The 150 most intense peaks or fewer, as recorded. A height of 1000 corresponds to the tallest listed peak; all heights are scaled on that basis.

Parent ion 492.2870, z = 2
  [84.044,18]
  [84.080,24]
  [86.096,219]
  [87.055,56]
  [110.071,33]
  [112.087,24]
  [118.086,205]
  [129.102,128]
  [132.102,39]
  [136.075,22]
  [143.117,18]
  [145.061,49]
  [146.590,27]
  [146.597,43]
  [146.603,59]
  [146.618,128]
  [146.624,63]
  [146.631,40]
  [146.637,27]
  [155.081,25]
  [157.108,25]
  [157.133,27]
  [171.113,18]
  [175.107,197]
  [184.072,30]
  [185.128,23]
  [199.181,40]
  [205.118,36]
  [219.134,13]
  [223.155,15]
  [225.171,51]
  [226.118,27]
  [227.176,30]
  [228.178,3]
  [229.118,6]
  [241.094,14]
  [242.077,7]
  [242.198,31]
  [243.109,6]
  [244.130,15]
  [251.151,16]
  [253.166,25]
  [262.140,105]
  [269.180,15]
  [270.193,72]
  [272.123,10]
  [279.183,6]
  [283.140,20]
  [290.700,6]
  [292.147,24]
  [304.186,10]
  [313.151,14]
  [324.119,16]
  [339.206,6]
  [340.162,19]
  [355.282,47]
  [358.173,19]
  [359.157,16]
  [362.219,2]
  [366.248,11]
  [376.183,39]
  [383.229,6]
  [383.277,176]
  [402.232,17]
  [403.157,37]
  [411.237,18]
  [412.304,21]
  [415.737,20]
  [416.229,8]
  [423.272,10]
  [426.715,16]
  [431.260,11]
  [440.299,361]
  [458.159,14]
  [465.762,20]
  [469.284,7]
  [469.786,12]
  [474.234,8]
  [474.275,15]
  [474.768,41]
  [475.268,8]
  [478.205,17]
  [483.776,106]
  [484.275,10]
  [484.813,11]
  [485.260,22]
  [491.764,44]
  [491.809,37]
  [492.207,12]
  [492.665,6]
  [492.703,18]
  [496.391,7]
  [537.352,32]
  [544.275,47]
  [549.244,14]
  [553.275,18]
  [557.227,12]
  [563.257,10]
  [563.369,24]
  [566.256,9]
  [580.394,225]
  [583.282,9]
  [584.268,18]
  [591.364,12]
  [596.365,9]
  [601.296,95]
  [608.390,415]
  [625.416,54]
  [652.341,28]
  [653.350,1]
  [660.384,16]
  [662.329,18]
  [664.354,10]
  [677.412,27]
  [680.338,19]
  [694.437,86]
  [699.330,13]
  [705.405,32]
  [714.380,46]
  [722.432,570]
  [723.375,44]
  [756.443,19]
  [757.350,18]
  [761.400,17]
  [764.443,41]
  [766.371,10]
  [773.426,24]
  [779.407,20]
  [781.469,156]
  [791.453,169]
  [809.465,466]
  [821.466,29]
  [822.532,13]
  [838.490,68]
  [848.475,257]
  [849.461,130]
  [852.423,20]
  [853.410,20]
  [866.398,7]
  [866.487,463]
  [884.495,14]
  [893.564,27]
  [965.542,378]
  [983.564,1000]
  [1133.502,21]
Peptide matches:
#1 RLLGPANSGV (99%)
Modified residues: none | Error: +3.5 ppm | Matched intensity: 72% | Bond coverage: 8 of 9 | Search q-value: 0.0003 | Protein match: Nucleoside diphosphate kinase homolog 7 (NME7, Q9Y5B8) | Taxon: Homo sapiens | Neutral mass: 982.559 Da | Residues the ladder does not order: R1-L2
Fragment annotation:
imm(L/I) 86.096
imm(N) 87.055
imm(R-NH3) 112.087
y(1)+ 118.086
internal LG-CO 143.117
internal SG 145.061
internal GP 155.081
internal LG 171.113
y(2)+ 175.107
internal LL-CO 199.181
internal GPA 226.118
internal LL 227.176
internal LL 13C 228.178
a(2)+ 242.198
y(3)-H2O+ 244.130
b(2)-NH3+ 253.166
y(3)+ 262.140
b(5)++ 269.180
b(2)+ 270.193
internal PAN 283.140
internal LGPA 339.206
internal GPAN 340.162
a(3)+ 355.282
y(4)-H2O+ 358.173
y(4)-NH3+ 359.157
b(3)-NH3+ 366.248
y(4)+ 376.183
b(3)+ 383.277
a(4)+ 412.304
b(4)-NH3+ 423.272
b(4)+ 440.299
precursor-NH3++ 483.776
precursor-NH3++ 13C 484.275
b(5)+ 537.352
y(6)+ 544.275
a(6)+ 580.394
y(7)-H2O+ 583.282
y(7)-NH3+ 584.268
b(6)-NH3+ 591.364
y(7)+ 601.296
b(6)+ 608.390
a(7)+ 694.437
b(7)-NH3+ 705.405
y(8)+ 714.380
b(7)+ 722.432
a(8)+ 781.469
b(8)-H2O+ 791.453
b(8)+ 809.465
a(9)+ 838.490
b(9)-H2O+ 848.475
b(9)-NH3+ 849.461
b(9)+ 866.487
precursor+ 983.564
Another precursor seems to contribute: HISSQVAEL/2 at m/z 492.26, with y(1)+ 132.102, b(2)+ 251.151, b(5)+ 553.275, b(6)+ 652.341, b(7)+ 723.375, b(8)+ 852.423

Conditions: The specimen is from Homo sapiens. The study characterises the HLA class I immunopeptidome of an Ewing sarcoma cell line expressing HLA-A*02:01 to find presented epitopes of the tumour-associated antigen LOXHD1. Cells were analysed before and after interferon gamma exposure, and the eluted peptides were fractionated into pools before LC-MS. Experimental condition: run type: fraction series; strain: SK-N-MC expressing HLA-A*02:01; material: cells; health: Ewing sarcoma; treatment: untreated; extract: HLA class I peptides (bb7.2 immunoprecipitation); fraction: 6. A protease was not used on the sample before the peptides were measured. Run on Orbitrap Fusion.